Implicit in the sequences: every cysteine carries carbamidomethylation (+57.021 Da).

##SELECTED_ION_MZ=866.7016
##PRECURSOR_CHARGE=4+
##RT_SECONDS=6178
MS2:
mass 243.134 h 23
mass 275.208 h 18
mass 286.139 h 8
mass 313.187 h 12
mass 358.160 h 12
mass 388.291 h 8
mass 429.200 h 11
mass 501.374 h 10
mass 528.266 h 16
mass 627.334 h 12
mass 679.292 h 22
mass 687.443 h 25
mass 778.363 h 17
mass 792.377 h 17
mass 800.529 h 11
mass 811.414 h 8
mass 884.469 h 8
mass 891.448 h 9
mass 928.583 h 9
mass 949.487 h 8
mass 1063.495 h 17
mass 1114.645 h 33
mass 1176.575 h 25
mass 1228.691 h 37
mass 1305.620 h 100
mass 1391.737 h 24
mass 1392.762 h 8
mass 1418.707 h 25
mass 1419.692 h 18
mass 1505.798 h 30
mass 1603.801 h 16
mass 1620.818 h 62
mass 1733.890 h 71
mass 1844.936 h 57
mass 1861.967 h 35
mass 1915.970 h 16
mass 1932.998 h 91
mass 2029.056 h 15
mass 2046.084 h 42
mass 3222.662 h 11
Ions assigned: {"275.208": "y2", "388.291": "y3", "501.374": "y4", "687.443": "y6", "800.529": "y7", "928.583": "y8", "1114.645": "y10", "1228.691": "y11", "1391.737": "y12", "1505.798": "y13", "1620.818": "y14", "1733.890": "y15", "1861.967": "y16", "1932.998": "y17", "2046.084": "y18", "243.134": "b2", "358.160": "b3", "429.200": "b4", "528.266": "b5", "627.334": "b6", "884.469": "b8", "1176.575": "b10", "1305.620": "b11", "1418.707": "b12", "1603.801": "y14-NH3", "1844.936": "y16-NH3", "1915.970": "y17-NH3", "2029.056": "y18-NH3", "286.139": "internal DAV", "313.187": "internal LAQ"}
Top candidate: LEDAVVKEYEEILAQIDNYNGEQLGELIKK
How sure: confident, 99%
Other contenders: none
Elemental formula: C154H247N37O53
Calculated monoisotopic mass: 3462.7770 Da
Precursor error: +0.1 ppm
Bonds covered: 23 of 29
Source protein: glycine--tRNA ligase (SMACR_08842, A0A8S8ZGD1)
Residues: 223-252
Order not fixed by the main ion series: L1-E2, K7-E8, Y9-E10, G21-E22, G25-E26

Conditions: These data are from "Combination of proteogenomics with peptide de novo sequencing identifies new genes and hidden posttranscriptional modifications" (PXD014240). organism=Sordaria macrospora. The enzyme used for digestion was trypsin.